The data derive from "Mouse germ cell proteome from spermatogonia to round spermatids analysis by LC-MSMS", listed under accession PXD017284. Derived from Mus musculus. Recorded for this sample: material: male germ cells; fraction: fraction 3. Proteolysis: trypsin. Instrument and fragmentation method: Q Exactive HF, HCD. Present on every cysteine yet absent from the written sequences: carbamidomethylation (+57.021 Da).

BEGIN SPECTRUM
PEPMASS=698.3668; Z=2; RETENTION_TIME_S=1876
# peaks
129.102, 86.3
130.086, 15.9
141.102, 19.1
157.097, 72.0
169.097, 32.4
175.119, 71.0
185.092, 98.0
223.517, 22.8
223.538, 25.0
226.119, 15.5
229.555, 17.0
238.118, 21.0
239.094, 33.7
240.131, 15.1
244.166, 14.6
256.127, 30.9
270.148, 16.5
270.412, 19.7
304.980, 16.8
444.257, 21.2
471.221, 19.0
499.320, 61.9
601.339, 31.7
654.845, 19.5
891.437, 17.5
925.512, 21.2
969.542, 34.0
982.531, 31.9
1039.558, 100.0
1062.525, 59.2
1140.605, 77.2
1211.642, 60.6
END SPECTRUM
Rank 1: SPATGGPQVLNAQR
Chance of being right: 0.99
Other possibilities: none close
Mods: none
Elemental formula: C58H98N20O20
Theoretical neutral mass: 1394.7266 Da
Bonds covered: 8 of 13
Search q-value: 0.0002
Protein match: Mitotic checkpoint serine/threonine-protein kinase BUB1 beta (Bub1b, Q9Z1S0)
Position in protein: 535-548
Precursor neutral mass: 1394.719 Da
Residues the ladder does not order: P7-V9, L10-Q13
Peak assignments:
m/z 141.102: PA-CO internal
m/z 157.097: a(2)
m/z 169.097: PA internal
m/z 175.119: y(1)
m/z 185.092: b(2)
m/z 226.119: PQ internal
m/z 238.118: b(3)-H2O
m/z 256.127: b(3)
m/z 471.221: b(6)
m/z 601.339: y(5)
m/z 654.845: y(13)^2
m/z 891.437: b(10)-NH3
m/z 925.512: y(8)
m/z 982.531: y(9)
m/z 1039.558: y(10)
m/z 1140.605: y(11)
m/z 1211.642: y(12)